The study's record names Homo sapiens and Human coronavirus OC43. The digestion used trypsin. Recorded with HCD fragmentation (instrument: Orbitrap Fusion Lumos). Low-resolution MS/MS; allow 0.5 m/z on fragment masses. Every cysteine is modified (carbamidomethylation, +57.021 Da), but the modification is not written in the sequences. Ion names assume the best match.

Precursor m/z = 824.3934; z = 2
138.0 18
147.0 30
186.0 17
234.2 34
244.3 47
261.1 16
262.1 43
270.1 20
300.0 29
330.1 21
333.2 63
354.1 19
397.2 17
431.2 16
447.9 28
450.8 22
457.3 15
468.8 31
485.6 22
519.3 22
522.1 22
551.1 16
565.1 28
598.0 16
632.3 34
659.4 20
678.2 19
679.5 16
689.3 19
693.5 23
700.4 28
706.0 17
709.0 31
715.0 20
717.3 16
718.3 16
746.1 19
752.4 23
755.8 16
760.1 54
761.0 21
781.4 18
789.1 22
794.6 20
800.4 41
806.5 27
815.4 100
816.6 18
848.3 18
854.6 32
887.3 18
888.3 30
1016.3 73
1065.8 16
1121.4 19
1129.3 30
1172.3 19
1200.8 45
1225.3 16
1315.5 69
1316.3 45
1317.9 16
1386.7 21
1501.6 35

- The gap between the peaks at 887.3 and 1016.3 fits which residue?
  Between the peaks lies a gap of 129.0, matching glutamate (E), for which the residue mass is 129.0.

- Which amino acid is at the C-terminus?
  It is lysine (K).

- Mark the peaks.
  147.0 is y1+ +K; 262.1 is y2+ +D; 333.2 is y3+ +A; 519.3 is y5+ +AD; 632.3 is y6+ +L; 848.3 is y8+ +SE; 1121.4 is y11+ +ASD; 789.1 is y15++; 800.4 is b8+; 887.3 is b9+ +S; 1016.3 is b10+ +E; 1315.5 is b13+ +LAD; 1386.7 is b14+ +A; 1501.6 is b15+ +D; 431.2 is y4-NH3+; 815.4 is p-H2O++; 1316.3 is b13+ iso1

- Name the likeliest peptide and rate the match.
    ARLGEASDSELADADK: 0.99

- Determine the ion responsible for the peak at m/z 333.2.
  The identity of the m/z 333.2 peak is y3+: the last 3 residues (ADK), charge 1+.

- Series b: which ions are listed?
  b8, b9, b10, b13, b14 and b15.

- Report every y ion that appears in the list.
  y1, y2, y3, y5, y6, y8, y11 and y15.

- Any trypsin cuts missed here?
  1, located after R2.